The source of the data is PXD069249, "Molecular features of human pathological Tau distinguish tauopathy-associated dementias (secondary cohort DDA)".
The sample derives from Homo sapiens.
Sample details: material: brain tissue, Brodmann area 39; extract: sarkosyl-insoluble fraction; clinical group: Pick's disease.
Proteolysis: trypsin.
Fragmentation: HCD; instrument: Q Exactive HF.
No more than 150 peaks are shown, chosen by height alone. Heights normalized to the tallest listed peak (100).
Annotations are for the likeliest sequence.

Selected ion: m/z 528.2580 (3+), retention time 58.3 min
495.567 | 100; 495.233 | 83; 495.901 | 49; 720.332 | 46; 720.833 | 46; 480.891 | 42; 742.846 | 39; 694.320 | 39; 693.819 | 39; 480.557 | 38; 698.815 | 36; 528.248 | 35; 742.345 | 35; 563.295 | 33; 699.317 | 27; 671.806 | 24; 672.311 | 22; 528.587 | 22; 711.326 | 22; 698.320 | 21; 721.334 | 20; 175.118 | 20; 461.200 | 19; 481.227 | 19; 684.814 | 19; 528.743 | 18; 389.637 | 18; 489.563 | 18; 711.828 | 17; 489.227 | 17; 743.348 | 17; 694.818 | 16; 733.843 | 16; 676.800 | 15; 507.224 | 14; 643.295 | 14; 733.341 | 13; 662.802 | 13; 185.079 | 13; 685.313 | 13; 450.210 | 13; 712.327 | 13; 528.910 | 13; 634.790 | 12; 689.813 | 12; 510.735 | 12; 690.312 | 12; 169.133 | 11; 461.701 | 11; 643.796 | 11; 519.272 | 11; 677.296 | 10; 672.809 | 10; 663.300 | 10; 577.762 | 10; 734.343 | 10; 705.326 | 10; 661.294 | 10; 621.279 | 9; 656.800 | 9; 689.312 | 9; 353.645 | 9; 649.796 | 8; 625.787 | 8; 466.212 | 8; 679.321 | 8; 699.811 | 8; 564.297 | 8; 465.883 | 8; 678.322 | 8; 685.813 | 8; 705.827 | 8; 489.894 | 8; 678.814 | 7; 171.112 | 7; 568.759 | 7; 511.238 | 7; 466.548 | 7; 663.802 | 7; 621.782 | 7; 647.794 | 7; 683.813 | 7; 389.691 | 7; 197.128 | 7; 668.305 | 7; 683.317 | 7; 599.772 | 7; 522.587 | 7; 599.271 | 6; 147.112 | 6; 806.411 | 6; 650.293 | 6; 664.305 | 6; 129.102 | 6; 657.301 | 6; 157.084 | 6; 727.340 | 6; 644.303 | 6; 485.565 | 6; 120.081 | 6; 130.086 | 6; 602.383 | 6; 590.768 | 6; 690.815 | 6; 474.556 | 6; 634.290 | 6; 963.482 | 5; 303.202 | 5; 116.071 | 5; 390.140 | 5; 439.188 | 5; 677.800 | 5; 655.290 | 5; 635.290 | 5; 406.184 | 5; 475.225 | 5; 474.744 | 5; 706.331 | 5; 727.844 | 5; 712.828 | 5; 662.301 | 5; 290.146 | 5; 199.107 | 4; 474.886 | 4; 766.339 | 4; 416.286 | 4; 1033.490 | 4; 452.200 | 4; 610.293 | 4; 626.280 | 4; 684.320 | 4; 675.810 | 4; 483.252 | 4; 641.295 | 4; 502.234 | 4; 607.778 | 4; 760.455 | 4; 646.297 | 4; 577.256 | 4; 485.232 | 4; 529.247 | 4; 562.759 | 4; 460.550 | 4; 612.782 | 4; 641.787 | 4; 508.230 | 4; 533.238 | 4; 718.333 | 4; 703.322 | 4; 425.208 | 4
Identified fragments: none made
Hits: no reliable match